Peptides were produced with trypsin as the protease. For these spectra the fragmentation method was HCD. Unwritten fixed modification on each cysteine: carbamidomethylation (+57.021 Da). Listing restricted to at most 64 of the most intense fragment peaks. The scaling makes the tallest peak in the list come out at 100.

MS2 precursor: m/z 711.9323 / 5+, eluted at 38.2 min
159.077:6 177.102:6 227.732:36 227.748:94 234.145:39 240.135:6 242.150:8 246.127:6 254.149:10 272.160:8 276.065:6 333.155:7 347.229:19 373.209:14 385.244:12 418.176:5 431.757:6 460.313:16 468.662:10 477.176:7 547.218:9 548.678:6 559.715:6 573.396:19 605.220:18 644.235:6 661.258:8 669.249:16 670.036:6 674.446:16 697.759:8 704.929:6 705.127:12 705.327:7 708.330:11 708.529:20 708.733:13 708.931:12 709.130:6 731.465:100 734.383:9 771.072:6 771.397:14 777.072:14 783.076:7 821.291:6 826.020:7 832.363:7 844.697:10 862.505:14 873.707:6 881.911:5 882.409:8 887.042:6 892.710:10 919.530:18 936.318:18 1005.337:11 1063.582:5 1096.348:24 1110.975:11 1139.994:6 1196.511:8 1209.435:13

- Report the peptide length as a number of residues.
  Length: 33 residues.

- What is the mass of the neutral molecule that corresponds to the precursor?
  3554.625 Da, the result of (m/z minus 1.00728) times 5.

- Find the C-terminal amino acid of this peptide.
  Lysine, written K.

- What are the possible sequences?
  {"KECENCDCLQGFQLTHSLGGGTGSGMGTLLISK": 0.99}

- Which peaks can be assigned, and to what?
  159.077 (int GT), 234.145 (y2), 240.135 (b2-H2O), 242.150 (int LQ), 254.149 (int GTL-H2O), 272.160 (int GTL), 276.065 (int CD), 333.155 (int QGF), 347.229 (y3), 385.244 (int GTLL), 418.176 (b3), 431.757 (y8++), 460.313 (y4), 468.662 (b7++), 547.218 (b4), 548.678 (b8++), 573.396 (y5), 605.220 (b9++), 644.235 (b5-NH3), 661.258 (b5), 669.249 (b10++), 674.446 (y6), 697.759 (b11++), 708.330 (parent-H2O^5), 708.529 (parent-NH3^5), 708.733 (parent-NH3^5 M+1), 708.931 (parent-NH3^5 M+2), 709.130 (parent-NH3^5 M+3), 731.465 (y7), 783.076 (y24+++), 821.291 (b6), 862.505 (y8), 919.530 (y9), 936.318 (b7), 1063.582 (y11), 1096.348 (b8), 1110.975 (b18++), 1196.511 (b21++), 1209.435 (b9)

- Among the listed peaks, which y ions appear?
  y2, y3, y4, y5, y6, y7, y8, y9, y11 and y24.

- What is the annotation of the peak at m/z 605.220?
  Peak at m/z 605.220, assigned b9++: the first 9 residues (KECENCDCL), charge 2+.